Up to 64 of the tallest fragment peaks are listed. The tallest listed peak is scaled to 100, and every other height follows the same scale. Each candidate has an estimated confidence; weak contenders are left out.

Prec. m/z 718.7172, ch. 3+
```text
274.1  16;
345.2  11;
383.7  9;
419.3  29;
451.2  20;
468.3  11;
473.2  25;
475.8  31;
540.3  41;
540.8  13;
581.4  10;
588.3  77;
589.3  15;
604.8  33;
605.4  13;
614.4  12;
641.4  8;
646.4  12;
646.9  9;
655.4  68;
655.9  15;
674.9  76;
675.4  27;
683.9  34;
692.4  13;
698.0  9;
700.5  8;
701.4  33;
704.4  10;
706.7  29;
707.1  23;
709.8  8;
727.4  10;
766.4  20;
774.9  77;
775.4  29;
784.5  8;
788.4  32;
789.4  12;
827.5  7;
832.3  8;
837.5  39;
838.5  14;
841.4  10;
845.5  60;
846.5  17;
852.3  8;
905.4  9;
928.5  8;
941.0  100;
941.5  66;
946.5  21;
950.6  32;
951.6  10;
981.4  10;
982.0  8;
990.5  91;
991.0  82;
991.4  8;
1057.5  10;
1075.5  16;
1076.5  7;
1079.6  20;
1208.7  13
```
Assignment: [TMTpro]-YLGQALEETGSLDQAVR
P(correct): 0.99
Modifications: a TMTpro tag on the N-terminus
Formula: C87[13C]7H153N23[15N]2O32
Precursor error: +0.4 ppm
Share of listed intensity explained: 65%
Backbone bonds with an ion: 15 of 16
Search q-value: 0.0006
Organism: Streptomyces formicae
Observed mass: 2153.130 Da
Peptide ends: one end was not made by the enzyme
Order not shown by the fragments: G3-Q4
Marked peaks:
274.1	y2
345.2	y3
468.3	b1
473.2	y4
581.4	b2
588.3	y5
589.3	y5 13C
604.8	b8^2
646.4	b9-H2O^2
655.4	b9^2
674.9	b10-H2O^2
683.9	b10^2
701.4	y6
727.4	b11^2
766.4	b4
774.9	b12-H2O^2
788.4	y7
789.4	y7 13C
827.5	y8-H2O
832.3	b13-H2O^2
837.5	b5
838.5	b5 13C
841.4	b13^2
845.5	y8
846.5	y8 13C
905.4	b14^2
928.5	y9-H2O
941.0	b15^2
946.5	y9
950.6	b6
951.6	b6 13C
990.5	b16^2
1075.5	y10
1076.5	y10 13C
1079.6	b7
1208.7	b8

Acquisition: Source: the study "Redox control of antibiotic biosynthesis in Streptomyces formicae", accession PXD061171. The analysed material came from Streptomyces formicae. Experimental condition: material: whole-cell biomass; medium: SFM agar; time: 5 days growth. The digesting enzyme was trypsin. The measurements used Orbitrap Eclipse as the mass spectrometer and CID for fragmentation. Fragment tolerance: 0.5 m/z.